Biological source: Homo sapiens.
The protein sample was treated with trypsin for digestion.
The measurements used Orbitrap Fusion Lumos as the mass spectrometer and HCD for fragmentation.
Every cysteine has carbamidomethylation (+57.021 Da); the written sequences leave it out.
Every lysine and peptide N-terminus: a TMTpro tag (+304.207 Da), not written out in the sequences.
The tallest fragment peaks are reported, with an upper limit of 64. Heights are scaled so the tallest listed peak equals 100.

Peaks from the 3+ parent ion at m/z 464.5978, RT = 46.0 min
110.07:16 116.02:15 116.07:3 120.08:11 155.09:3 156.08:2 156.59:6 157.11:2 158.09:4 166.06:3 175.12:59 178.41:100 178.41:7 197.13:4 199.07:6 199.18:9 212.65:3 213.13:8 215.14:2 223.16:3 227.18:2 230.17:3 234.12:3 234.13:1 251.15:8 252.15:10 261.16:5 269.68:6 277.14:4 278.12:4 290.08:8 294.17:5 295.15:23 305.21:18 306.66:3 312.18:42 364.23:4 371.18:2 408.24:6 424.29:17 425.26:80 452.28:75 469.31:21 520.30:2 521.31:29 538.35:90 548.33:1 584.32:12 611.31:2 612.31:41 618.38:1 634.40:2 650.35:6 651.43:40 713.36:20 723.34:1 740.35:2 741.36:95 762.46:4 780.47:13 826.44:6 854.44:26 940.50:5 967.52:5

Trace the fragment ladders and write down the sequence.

For precursor m/z 464.5978 and charge 3+: neutral mass 1390.772 Da.

Reading from the C-terminal end, the y series starts at water plus a proton (19.018):
y1 175.12: +156.10 = R
y2 312.18: +137.06 = H
y3 425.26: +113.08 = L/I
y4 538.35: +113.09 = L/I
y5 651.43: +113.08 = L/I
y6 780.47: +129.04 = E
y7 940.50: +160.03 = C(+57.02)
Remaining mass between the last y ion and MH+: 451.28 = F with the terminal +304.21

Here is the b series, read from the N-terminus and starting from a proton (1.007):
b1 452.28: +451.27 = F with the terminal +304.21
b2 612.31: +160.03 = C(+57.02)
b3 741.36: +129.05 = E
b4 854.44: +113.08 = L/I
b5 967.52: +113.08 = L/I
Going from the last b ion to the whole peptide (MH+ minus water): 406.25 = a stretch that the mass alone does not identify

The matched peptide reads FCELLIHR and has a calculated mass of 1390.772 Da. The mass differences alone cannot distinguish L from I.

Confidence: 99%
Identified fragments:
* 110.07 = H immonium
* 120.08 = F immonium
* 156.59 = y2++
* 157.11 = y1-H2O
* 158.09 = y1-NH3
* 175.12 = y1
* 199.18 = internal LL-CO
* 213.13 = y3++
* 223.16 = internal IH-CO
* 227.18 = internal LL
* 251.15 = internal IH
* 269.68 = y4++
* 290.08 = internal CE
* 294.17 = y2-H2O
* 295.15 = y2-NH3
* 305.21 = intact tag
* 312.18 = y2
* 364.23 = internal LIH
* 408.24 = y3-NH3
* 424.29 = a1
* 425.26 = y3
* 452.28 = b1
* 538.35 = y4
* 584.32 = a2
* 612.31 = b2
* 634.40 = y5-NH3
* 651.43 = y5
* 713.36 = a3
* 723.34 = b3-H2O
* 741.36 = b3
* 762.46 = y6-H2O
* 780.47 = y6
* 826.44 = a4
* 854.44 = b4
* 940.50 = y7
* 967.52 = b5